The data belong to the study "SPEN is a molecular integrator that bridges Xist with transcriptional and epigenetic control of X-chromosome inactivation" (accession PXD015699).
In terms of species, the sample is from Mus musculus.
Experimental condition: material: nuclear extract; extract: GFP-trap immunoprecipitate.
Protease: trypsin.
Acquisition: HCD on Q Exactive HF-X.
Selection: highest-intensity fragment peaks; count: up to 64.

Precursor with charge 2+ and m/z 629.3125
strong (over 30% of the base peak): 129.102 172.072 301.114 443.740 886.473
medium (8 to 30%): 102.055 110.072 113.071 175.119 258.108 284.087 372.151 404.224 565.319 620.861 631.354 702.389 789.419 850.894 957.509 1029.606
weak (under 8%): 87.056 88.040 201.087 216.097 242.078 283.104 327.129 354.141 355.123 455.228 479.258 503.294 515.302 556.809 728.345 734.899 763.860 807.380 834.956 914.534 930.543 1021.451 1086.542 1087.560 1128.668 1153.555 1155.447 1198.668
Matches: {"NGEAPSAQVTQR": 0.99}
Modified residues: none
Theoretical neutral mass: 1256.6109 Da
Error: -0.4 ppm
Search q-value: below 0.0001
Protein: Transcription termination factor 2 (Ttf2, Q5NC05)
Species: Mus musculus
Neutral mass: 1256.610 Da
Residues whose order the peaks leave open: N1-G2, T10-Q11
Interpreted peaks: 87.056 [a1], 102.055 [imm E], 172.072 [b2], 175.119 [y1], 201.087 [internal EA], 258.108 [internal GEA], 283.104 [b3-H2O], 284.087 [b3-NH3], 301.114 [b3], 354.141 [b4-H2O], 355.123 [b4-NH3], 372.151 [b4], 404.224 [y3], 443.740 [y8++], 479.258 [y9++], 503.294 [y4], 631.354 [y5], 702.389 [y6], 789.419 [y7], 886.473 [y8], 957.509 [y9]